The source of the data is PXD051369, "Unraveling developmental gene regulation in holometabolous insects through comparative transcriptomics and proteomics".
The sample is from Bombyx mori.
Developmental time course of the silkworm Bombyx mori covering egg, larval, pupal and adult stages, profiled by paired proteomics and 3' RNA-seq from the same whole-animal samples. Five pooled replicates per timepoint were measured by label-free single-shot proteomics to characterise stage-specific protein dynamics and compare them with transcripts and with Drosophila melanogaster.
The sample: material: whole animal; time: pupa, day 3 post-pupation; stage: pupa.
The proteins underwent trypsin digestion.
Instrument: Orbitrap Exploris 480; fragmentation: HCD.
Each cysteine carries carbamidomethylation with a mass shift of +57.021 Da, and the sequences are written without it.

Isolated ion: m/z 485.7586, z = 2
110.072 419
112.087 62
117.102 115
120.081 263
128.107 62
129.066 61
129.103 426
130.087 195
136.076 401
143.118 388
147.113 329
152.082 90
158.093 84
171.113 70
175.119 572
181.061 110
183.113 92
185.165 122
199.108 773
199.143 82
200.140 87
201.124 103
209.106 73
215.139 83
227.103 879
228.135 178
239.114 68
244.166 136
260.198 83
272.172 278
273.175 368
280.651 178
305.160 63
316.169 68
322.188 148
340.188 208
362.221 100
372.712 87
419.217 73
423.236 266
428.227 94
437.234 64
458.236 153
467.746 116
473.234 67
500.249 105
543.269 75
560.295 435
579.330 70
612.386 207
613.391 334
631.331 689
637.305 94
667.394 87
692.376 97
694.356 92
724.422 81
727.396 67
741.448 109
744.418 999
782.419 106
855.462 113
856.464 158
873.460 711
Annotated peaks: 110.072: Imm-H; 112.087: Imm-R-NH3; 120.081: Imm-F; 158.093: y_1-NH3+; 175.119: y_1+; 199.108: a_2+; 227.103: b_2+; 239.114: HT internal; 280.651: y_4++; 305.160: y_2-NH3+; 316.169: y_5++; 322.188: y_2+; 340.188: b_3+; 372.712: y_6++; 423.236: y_3+; 428.227: y_7-H2O++; 437.234: y_7++; 543.269: y_4-NH3+; 560.295: y_4+; 631.331: y_5+; 727.396: y_6-NH3+; 744.418: y_6+; 873.460: y_7+
Peptide call: PELAHTFR (confidence 99%)
Elemental formula: C44H67N13O12
Monoisotopic mass: 969.5032 Da
Intensity explained: 54%
Cleavages seen: 7 of 7
Protein match: Dolichyl-diphosphooligosaccharide--protein glycosyltransferase subunit 2 (A0A8R2AKK8)
Residues: 517-524
Order not fixed by the main ion series: none